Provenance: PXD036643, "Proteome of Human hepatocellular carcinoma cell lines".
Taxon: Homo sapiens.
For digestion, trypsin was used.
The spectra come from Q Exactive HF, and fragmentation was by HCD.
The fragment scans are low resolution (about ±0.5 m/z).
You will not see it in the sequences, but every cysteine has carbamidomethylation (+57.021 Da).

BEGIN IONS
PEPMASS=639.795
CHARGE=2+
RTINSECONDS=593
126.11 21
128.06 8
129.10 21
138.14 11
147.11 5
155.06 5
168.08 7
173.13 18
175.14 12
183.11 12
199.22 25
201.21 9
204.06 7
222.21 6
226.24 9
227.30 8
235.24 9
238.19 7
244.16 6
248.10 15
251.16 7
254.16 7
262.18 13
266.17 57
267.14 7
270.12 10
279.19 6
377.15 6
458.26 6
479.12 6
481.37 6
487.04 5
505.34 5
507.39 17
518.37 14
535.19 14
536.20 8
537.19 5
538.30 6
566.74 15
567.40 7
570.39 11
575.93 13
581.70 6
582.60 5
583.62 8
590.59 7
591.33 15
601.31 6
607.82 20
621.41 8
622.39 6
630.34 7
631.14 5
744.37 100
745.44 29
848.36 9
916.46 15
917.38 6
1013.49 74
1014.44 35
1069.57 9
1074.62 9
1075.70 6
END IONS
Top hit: AGHPGDPESQQR
Posterior probability: 0.99
Mods: none
Monoisotopic mass: 1277.5749 Da
Matched intensity: 52%
Protein: Talin-1 (TLN1, Q9Y490)
Position in protein: 1173-1184
Measured neutral mass: 1277.575 Da
Termini: one end was not made by the enzyme
Assignments: y6 (744.37), y9 (1013.49), b3 (266.17), y9 M+1 (1014.44), y6 M+1 (745.44), b2 (129.10), y9 2+ (507.39), y8 (916.46), b3-H2O (248.10), y4 (518.37), b6 (535.19), y10 2+ (575.93), y1 (175.14), b9 (848.36), a3 (238.19), y5-NH3 (630.34), y8 M+1 (917.38)